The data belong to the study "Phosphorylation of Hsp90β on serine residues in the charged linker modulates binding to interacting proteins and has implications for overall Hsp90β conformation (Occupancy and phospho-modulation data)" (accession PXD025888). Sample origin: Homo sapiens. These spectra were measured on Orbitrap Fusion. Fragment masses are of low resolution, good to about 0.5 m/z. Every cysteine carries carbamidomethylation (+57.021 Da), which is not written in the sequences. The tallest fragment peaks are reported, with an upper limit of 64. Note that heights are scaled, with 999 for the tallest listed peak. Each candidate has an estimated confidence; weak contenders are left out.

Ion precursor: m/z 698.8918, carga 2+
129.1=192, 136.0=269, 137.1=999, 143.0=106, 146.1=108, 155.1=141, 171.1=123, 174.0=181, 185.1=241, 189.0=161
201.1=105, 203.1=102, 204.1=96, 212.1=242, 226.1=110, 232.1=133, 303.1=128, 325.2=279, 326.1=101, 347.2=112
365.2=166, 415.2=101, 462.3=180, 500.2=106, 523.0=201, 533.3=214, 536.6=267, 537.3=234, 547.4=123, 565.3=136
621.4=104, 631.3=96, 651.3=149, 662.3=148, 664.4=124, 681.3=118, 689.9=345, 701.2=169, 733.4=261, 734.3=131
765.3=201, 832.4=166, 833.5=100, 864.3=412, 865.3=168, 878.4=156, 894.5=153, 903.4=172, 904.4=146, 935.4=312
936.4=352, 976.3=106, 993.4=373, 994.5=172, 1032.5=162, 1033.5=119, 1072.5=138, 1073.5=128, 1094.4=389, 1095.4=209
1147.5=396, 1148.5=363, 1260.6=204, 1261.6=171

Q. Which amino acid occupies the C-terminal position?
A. K, that is, lysine.

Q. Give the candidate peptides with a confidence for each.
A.
1) K[Label:13C(6)15N(2)]LDEAVAEAHLGK[Label:13C(6)15N(2)] - 99%

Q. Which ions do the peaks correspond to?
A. y1-18 at 137.1; y1 at 155.1; y2 at 212.1; b2-18 at 232.1; y3 at 325.2; b3-18 at 347.2; b3 at 365.2; y4 at 462.3; y5 at 533.3; a5 at 537.3; b5 at 565.3; y6 at 662.3; b6 at 664.4; p-18^2 at 689.9; y7 at 733.4; y7 13C at 734.3; y8 at 832.4; y8 13C at 833.5; b8 at 864.3; b8 13C at 865.3; y9 at 903.4; b9 at 935.4; y10 at 1032.5; y10 13C at 1033.5; b10 at 1072.5; y11 at 1147.5; y11 13C at 1148.5; y12 at 1260.6; y12 13C at 1261.6

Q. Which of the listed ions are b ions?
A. b3, b5, b6, b8, b9 and b10.

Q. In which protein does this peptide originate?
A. Adenosylhomocysteinase (AHCY, P23526), residues 389 to 401.